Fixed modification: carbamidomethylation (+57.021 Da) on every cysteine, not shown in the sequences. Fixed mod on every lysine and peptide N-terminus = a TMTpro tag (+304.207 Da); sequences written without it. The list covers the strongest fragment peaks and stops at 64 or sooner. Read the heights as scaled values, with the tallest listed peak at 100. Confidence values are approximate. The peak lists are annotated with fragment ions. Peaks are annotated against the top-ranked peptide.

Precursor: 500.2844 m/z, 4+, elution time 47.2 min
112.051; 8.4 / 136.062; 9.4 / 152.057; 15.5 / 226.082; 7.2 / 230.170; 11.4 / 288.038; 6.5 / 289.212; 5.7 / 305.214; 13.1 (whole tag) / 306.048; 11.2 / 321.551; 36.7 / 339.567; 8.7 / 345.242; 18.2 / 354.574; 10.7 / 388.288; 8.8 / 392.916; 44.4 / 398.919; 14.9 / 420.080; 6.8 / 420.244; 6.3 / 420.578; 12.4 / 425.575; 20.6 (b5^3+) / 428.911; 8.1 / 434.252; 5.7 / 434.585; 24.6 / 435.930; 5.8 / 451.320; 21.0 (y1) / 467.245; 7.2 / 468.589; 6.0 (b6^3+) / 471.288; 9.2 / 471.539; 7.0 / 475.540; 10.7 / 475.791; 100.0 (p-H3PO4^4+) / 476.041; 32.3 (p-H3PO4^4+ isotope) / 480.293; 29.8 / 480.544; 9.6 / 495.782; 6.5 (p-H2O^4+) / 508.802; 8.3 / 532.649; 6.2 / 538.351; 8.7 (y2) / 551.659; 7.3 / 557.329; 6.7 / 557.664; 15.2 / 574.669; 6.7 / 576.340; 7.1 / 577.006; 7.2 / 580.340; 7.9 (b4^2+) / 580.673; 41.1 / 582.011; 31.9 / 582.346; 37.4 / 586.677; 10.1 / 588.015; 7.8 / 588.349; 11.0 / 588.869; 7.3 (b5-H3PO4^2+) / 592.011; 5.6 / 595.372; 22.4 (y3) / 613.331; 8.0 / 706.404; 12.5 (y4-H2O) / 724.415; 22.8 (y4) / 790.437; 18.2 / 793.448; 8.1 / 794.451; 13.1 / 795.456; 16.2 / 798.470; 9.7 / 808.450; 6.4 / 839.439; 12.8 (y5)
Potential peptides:
* RKS(ph)VDEGSK | 98%
PTMs: phosphorylation on S3 | Formula: C64[13C]21H148N17[15N]6O28P | Calculated monoisotopic mass: 1997.1128 Da | Error: -2.2 ppm | Bond coverage: 5 of 8 | Source protein: USP6 N-terminal-like protein (Usp6nl, Q80XC3) | Protein positions: 431-439 | Protein's organism: Mus musculus | Precursor neutral mass: 1997.108 Da

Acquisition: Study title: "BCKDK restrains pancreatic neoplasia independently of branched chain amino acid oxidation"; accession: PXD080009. Species sampled: Mus musculus. Experimental condition: material: pancreas tissue; extract: phosphopeptide enrichment (Fe-NTA). Digestion enzyme: trypsin. Note that the data were acquired on Orbitrap Fusion Lumos with HCD fragmentation.